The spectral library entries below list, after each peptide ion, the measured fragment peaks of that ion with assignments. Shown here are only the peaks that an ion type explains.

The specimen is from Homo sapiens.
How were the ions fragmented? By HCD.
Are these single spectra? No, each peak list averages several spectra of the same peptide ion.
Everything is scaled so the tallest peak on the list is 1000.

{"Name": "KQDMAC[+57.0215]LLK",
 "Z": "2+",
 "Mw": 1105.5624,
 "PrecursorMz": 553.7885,
 "msms": {"101.071": [50, "imm Q"], "101.108": [58, "a1"], "129.103": [1000, "y1-H2O"], "130.087": [233, "y1-NH3"], "133.044": [124, "imm C(cam)"], "147.113": [421, "y1"], "232.075": [22, "internal-AC[+57.0215]"], "239.150": [115, "b2-H2O"], "240.135": [146, "b2-NH3"], "242.187": [36, "y2-H2O"], "244.093": [22, "internal-QD"], "246.128": [21, "internal-C[+57.0215]L-CO"], "257.161": [71, "b2"], "260.197": [214, "y2"], "274.122": [36, "internal-C[+57.0215]L"], "318.112": [23, "internal-DMA"], "345.160": [45, "internal-AC[+57.0215]L"], "355.162": [32, "b3-NH3"], "363.116": [33, "internal-MAC[+57.0215]"], "367.652": [37, "b6²⁺"], "372.188": [62, "b3"], "373.281": [88, "y3"], "375.134": [24, "internal-QDM"], "387.206": [22, "internal-C[+57.0215]LL"], "446.171": [55, "internal-QDMA"], "476.200": [25, "internal-MAC[+57.0215]L"], "478.143": [69, "internal-DMAC[+57.0215]"], "480.736": [56, "b8²⁺"], "503.229": [29, "b4"], "533.313": [125, "y4"], "545.276": [304, "parent-NH3²⁺"], "545.779": [345, "parent-NH3²⁺ M+1"], "557.240": [33, "b5-NH3"], "574.266": [103, "b5"], "604.349": [137, "y5"], "717.270": [50, "b6-NH3"], "734.297": [193, "b6"], "735.390": [197, "y6"], "819.386": [44, "a7"], "830.356": [53, "b7-NH3"], "847.381": [237, "b7"], "850.417": [579, "y7"], "932.470": [21, "a8"], "960.464": [152, "b8"], "961.454": [263, "y8-NH3"], "978.475": [420, "y8"]}}
ID confidence: near certain

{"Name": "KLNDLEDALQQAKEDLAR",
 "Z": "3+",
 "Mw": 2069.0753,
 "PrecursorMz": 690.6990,
 "msms": {"157.133": [231, "internal-AL-CO"], "175.119": [655, "y1"], "185.128": [165, "internal-AL"], "200.139": [56, "internal-AK"], "201.123": [242, "internal-DL-CO"], "215.139": [82, "internal-LE-CO"], "224.175": [84, "b2-H2O"], "228.134": [119, "internal-LN"], "229.118": [70, "internal-DL"], "230.077": [167, "internal-ND"], "242.150": [148, "internal-LQ"], "242.186": [101, "b2"], "243.134": [79, "internal-LE"], "246.156": [100, "y2"], "257.125": [58, "internal-QQ"], "316.115": [53, "internal-EDA"], "343.161": [418, "internal-LND"], "344.159": [155, "internal-LND M+1"], "358.161": [56, "internal-DLE"], "359.240": [727, "y3"], "366.207": [58, "y6²⁺"], "456.749": [74, "y8-H2O²⁺"], "457.242": [211, "y4-NH3"], "471.256": [133, "b4"], "474.268": [365, "y4"], "475.277": [65, "y4 M+1"], "520.779": [117, "y9-H2O²⁺"], "521.272": [271, "y9-NH3²⁺"], "584.341": [67, "b5"], "586.324": [83, "y10²⁺"], "603.310": [709, "y5"], "621.845": [225, "y11²⁺"], "679.357": [253, "y12²⁺"], "685.026": [159, "parent-NH3³⁺"], "713.383": [86, "b6"], "731.405": [750, "y6"], "743.880": [190, "y13²⁺"], "800.421": [183, "y14²⁺"], "802.441": [1000, "y7"], "828.410": [354, "b7"], "857.934": [107, "y15²⁺"], "899.446": [650, "b8"], "912.487": [62, "y8-H2O"], "913.476": [307, "y8-NH3"], "914.954": [287, "y16²⁺"], "915.458": [375, "y16²⁺ M+1"], "930.500": [758, "y8"], "971.499": [143, "y17²⁺"], "971.997": [195, "y17²⁺ M+1"], "1012.531": [333, "b9"], "1041.537": [249, "y9-NH3"], "1058.558": [540, "y9"], "1140.586": [86, "b10"], "1171.642": [145, "y10"], "1242.680": [81, "y11"], "1357.703": [112, "y12"]}}
ID confidence: near certain

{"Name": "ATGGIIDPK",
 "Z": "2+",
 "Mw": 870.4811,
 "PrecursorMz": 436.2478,
 "msms": {"129.102": [161, "y1-H2O"], "130.086": [34, "y1-NH3"], "131.081": [15, "internal-TG-CO"], "143.117": [34, "internal-GI-CO"], "145.097": [247, "a2"], "147.113": [111, "y1"], "155.082": [55, "b2-H2O"], "159.076": [32, "internal-TG"], "171.113": [10, "internal-GI"], "173.092": [142, "b2"], "212.103": [34, "b3-H2O"], "216.098": [40, "internal-TGG"], "226.155": [136, "y2-H2O"], "227.138": [12, "y2-NH3"], "228.134": [81, "internal-GGI"], "244.165": [1000, "y2"], "287.135": [37, "b4"], "329.182": [32, "internal-TGGI"], "341.218": [10, "internal-GGII"], "342.202": [18, "internal-IID"], "359.192": [56, "y3"], "372.225": [21, "a5"], "382.208": [21, "b5-H2O"], "400.223": [18, "b5"], "472.276": [68, "y4"], "585.360": [17, "y5"], "642.380": [53, "y6"], "699.403": [188, "y7"], "800.454": [20, "y8"]}}
ID confidence: near certain